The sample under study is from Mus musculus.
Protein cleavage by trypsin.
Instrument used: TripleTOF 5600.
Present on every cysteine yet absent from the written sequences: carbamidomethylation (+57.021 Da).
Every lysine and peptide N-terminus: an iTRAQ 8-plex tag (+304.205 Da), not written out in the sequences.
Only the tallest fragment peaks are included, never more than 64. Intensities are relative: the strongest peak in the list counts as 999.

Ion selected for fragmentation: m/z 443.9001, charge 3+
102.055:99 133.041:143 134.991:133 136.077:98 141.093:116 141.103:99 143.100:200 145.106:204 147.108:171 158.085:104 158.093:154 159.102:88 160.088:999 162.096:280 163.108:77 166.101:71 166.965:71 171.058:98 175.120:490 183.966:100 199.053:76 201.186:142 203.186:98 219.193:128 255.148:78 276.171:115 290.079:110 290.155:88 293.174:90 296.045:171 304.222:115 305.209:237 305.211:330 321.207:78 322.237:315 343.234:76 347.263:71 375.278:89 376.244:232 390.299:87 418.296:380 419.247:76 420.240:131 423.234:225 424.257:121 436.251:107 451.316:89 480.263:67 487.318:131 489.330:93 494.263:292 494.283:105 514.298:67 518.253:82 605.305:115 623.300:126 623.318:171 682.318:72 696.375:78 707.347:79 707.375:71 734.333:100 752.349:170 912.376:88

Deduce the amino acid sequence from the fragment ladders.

Given a precursor m/z of 443.9001 and a charge of 3+, the neutral mass equals 1328.678 Da.

Stepping through the y ions from the C-terminus, beginning from water plus a proton (19.018):
y1 175.120: +156.102 = R
y2 276.171: +101.051 = T
y3 423.234: +147.063 = F
y4 494.263: +71.029 = A
y5 623.318: +129.055 = E
y6 752.349: +129.031 = E
y7 912.376: +160.027 = C(+57.02)
Final y -> MH+: 417.31 = L/I with the terminal +304.21

b-ion series, N-terminus onward, starting at 1.007 (a proton):
b1 418.296: +417.289 = L/I with the terminal +304.21
b3 707.375: +289.079 = a gap that could be C(+57.02) + E

The matched peptide reads ICEEAFTR and has a calculated mass of 1328.670 Da. The steps do not tell L from I, so the letters chosen there are not shown by the ladders.

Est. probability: 90%
Fragment ions: y1 (175.120); b1 (418.296); intact tag (305.211); y4 (494.263); y3 (423.234); y5 (623.318); y6 (752.349); y1-NH3 (158.093); Imm-C(cam) (133.041); y2 (276.171); y5-H2O (605.305); y6-H2O (734.333); Imm-E (102.055); y7 (912.376); a1 (390.299); b3 (707.375)